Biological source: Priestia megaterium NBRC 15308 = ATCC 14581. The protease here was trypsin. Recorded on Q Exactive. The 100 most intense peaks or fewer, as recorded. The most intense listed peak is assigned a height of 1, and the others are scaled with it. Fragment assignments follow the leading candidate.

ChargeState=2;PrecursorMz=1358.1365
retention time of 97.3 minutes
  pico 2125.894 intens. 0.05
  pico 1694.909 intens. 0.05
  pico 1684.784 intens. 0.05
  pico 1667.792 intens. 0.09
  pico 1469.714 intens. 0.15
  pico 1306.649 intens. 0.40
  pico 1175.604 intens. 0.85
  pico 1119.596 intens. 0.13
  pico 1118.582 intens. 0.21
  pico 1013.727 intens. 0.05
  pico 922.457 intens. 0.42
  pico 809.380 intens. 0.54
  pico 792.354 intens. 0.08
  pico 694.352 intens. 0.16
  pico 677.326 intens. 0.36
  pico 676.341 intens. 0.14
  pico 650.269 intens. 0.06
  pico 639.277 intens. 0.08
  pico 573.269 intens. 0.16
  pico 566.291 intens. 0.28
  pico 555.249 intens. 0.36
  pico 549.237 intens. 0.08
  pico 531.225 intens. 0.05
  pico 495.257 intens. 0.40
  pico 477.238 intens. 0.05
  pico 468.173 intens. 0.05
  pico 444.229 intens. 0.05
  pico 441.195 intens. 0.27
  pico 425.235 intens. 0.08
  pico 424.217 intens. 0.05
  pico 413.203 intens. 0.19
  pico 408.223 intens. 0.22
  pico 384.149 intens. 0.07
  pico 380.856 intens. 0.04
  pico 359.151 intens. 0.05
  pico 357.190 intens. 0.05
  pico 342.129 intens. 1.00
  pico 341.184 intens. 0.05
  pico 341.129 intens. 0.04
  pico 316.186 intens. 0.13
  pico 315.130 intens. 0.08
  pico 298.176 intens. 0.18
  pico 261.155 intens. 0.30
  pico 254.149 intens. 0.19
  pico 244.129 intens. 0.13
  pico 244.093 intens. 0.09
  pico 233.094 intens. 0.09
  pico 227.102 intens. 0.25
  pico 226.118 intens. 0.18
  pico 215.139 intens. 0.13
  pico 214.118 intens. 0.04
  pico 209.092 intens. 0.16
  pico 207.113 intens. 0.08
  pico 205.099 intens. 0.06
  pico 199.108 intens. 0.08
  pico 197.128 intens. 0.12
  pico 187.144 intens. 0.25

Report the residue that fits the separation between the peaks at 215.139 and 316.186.
Observed 101.047, residue mass 101.048, matched to threonine (T).

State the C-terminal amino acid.
Lysine [K].

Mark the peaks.
y2 +NK = 261.155; y3 +F = 408.223; y4 +S = 495.257; y5 +A = 566.291; y6 +Q = 694.352; y7 +D = 809.380; y8 +I = 922.457; y10 +PV = 1118.582; y11 +G = 1175.604; y12 +M = 1306.649; y13 +Y = 1469.714; y15 +NT = 1684.784; b2 +TL = 215.139; b3 +T = 316.186; y2-NH3 = 244.129; y4-H2O = 477.238; y6-H2O = 676.341; y6-NH3 = 677.326; y7-NH3 = 792.354; y15-NH3 = 1667.792; b2-H2O = 197.128; b3-H2O = 298.176; b6-H2O = 573.269; a2 = 187.144; internal PE-CO = 199.108; internal TM-CO = 205.099; internal PE-H2O = 209.092; internal VN = 214.118; internal PE = 227.102; internal TM = 233.094; internal DQ = 244.093; internal GPV = 254.149; internal DQA = 315.130; internal PED = 342.129; internal PVID = 425.235; internal PEDV = 441.195

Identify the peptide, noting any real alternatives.
TLTMGSPEDVNTYMGPVIDQASFNK
Reliability: 0.98

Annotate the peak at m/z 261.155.
The ion y2 gives the peak at m/z 261.155; it corresponds to the last 2 residues (NK), charge 1+.